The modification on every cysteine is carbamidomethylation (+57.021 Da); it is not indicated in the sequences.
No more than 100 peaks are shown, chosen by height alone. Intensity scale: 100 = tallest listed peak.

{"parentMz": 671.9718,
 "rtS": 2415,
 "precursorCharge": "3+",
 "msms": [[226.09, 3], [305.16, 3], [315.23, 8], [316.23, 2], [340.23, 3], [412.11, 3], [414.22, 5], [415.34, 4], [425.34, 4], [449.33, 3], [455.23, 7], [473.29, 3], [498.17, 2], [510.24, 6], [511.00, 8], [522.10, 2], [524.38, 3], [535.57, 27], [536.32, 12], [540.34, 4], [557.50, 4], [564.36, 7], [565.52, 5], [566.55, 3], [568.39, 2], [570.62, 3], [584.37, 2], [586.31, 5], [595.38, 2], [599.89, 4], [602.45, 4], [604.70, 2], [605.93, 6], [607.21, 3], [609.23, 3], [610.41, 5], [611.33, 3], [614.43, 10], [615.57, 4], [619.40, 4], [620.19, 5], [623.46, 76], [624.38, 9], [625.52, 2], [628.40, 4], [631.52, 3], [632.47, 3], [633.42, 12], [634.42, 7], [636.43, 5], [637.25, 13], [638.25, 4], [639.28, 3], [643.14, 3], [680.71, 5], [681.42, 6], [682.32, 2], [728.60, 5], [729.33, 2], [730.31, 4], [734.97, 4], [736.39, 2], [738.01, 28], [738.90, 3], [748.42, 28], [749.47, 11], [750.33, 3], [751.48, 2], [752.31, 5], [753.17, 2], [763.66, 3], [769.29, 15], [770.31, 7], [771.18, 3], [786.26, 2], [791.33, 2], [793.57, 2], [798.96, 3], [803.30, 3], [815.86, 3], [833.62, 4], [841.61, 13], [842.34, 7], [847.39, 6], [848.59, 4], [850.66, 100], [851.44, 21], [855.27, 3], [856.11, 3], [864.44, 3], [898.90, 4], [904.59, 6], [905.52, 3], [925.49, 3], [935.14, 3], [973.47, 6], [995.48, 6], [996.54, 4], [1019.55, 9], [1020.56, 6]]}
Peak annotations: y3 +SAK at 305.16; y6 +SQL at 633.42; y7 +D at 748.42; y9 +GV at 904.59; y10 +N[+0.9840] at 1019.55; y12(2+) +PE at 623.46; y14(2+) +ND at 738.01; y16(2+) +PQ at 850.66; b3 +GEQ at 315.23; b5 +PQ at 540.34; b7 +ND at 769.29; b9 +PE at 995.48; y12-H2O(2+) at 614.43; y16-H2O(2+) at 841.61; b6-NH3 at 637.25; b6-NH3 isotope at 638.25; y7 isotope at 749.47; b7 isotope at 770.31; y9 isotope at 905.52; b9 isotope at 996.54; y10 isotope at 1020.56
Peptide matches:
1. GEQPQNDPEN[+0.9840]GVDSQLSAK | 0.95
Chemical formula: C81H128N24O36
Calculated mass: 2012.8923 Da
Explained intensity: 52%
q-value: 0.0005
From protein: Large ribosomal subunit protein uL22 (rplV, Q601K9)

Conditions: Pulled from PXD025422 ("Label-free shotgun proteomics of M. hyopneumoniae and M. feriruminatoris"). Species listed for the study: Mesomycoplasma hyopneumoniae 232 and Mycoplasma feriruminatoris. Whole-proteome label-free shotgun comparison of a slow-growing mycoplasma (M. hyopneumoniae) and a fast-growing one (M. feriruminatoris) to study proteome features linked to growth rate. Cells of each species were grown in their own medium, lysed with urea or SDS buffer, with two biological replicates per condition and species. Experimental condition: strain: 232; material: cells; medium: Hayflick medium without glucose with 0.5% sodium pyruvate; time: 48 h growth. Digestion enzyme: trypsin. Mass spectrometer: LTQ Orbitrap Velos. Fragmentation method: CID. Low-resolution MS/MS; allow 0.5 m/z on fragment masses.